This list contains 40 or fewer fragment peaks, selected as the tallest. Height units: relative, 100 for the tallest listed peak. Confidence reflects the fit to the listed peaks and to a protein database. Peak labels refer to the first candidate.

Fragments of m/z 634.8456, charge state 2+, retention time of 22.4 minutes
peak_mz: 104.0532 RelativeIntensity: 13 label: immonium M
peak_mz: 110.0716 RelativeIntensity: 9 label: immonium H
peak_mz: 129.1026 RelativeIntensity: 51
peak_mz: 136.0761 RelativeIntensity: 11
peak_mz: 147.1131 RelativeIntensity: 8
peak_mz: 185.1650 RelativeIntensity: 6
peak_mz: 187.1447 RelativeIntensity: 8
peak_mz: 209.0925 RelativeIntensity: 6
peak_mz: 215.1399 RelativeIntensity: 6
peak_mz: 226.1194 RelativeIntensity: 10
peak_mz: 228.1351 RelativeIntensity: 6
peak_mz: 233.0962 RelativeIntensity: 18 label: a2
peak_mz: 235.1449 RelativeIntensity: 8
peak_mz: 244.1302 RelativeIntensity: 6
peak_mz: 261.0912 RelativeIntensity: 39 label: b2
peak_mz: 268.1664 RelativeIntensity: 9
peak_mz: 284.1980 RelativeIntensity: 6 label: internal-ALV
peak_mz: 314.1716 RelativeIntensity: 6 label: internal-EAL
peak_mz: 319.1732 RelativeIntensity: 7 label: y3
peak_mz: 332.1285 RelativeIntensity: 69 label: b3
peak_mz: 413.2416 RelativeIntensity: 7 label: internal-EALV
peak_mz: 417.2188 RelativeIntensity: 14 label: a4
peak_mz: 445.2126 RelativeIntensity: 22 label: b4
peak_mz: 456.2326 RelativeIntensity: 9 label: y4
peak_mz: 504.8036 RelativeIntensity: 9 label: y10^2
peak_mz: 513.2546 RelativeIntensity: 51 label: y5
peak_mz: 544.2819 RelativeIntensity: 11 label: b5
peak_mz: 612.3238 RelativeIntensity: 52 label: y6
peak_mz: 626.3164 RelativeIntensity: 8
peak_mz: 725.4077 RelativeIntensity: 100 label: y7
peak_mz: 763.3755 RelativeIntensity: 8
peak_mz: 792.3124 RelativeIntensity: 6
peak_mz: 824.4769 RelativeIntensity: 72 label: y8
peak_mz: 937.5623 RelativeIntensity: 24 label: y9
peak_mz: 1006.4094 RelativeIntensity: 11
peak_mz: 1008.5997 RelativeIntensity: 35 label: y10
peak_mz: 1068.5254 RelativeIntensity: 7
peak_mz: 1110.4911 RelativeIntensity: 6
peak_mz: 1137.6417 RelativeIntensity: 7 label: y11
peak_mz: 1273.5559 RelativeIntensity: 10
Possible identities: {"MEALVLVGHGSR": "99%"}
Chemical formula: C54H93N17O16S | Monoisotopic mass: 1267.6707 Da | Precursor mass error: +4.7 ppm | Matched intensity: 75% | Bonds covered: 9 of 11 | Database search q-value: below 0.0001 | Order not shown by the fragments: G10-R12
Probable second peptide in the scan: DKATIVYDTMHYSTQK/3 at m/z 634.31, with y1 147.1131, b2 244.1302, y5 626.3164, y6 763.3755, y9 1110.4911, y10 1273.5559

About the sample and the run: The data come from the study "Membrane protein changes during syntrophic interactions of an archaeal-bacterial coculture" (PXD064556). The study covers Nitratidesulfovibrio vulgaris str. Hildenborough and Methanococcus maripaludis S2. Experimental condition: material: whole cells; medium: CCMA medium, anaerobic, 37 °C; time: stationary phase. Proteolytic enzyme: trypsin. The measurements used Orbitrap Exploris 480 as the mass spectrometer and HCD for fragmentation.